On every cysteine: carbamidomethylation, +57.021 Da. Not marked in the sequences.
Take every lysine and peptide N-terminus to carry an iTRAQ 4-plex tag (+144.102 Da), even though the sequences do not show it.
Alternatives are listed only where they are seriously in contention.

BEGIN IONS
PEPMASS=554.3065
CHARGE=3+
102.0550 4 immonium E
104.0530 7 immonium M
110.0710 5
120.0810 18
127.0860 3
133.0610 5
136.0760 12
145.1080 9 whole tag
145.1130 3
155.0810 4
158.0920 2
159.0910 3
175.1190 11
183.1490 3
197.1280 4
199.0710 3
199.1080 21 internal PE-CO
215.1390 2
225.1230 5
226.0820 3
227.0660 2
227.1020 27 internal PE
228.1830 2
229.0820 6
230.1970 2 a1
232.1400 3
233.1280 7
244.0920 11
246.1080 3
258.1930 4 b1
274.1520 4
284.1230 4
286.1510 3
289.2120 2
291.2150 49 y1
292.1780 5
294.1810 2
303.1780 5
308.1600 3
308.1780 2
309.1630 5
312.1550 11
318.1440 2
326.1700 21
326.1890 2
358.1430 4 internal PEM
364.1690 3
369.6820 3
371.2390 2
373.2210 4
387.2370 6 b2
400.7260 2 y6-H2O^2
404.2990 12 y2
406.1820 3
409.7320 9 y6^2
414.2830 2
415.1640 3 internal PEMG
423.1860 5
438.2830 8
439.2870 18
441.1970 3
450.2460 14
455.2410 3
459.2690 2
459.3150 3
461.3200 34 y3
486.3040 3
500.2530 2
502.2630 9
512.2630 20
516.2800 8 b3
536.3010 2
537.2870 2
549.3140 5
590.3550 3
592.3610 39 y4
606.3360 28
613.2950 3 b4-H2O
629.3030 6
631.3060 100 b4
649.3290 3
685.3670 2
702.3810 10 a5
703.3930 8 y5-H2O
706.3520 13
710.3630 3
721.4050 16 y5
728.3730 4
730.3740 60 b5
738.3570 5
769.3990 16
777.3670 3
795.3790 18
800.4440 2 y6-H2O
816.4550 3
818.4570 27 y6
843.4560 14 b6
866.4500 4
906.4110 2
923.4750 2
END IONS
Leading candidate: LEEDVLPEMGIK (prob. 99%)
Precursor error: -1.2 ppm; Explained intensity: 53%; Bond coverage: 11 of 11; Protein: Serine protease inhibitor A3K (Serpina3k, P07759); Species: Mus musculus; Residues whose order the peaks leave open: none

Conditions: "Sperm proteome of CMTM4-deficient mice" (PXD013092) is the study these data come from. The origin of the sample is Mus musculus. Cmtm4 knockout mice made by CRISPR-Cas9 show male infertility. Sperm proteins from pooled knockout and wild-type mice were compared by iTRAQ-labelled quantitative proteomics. Cleaved with trypsin. Which instrument? Q Exactive.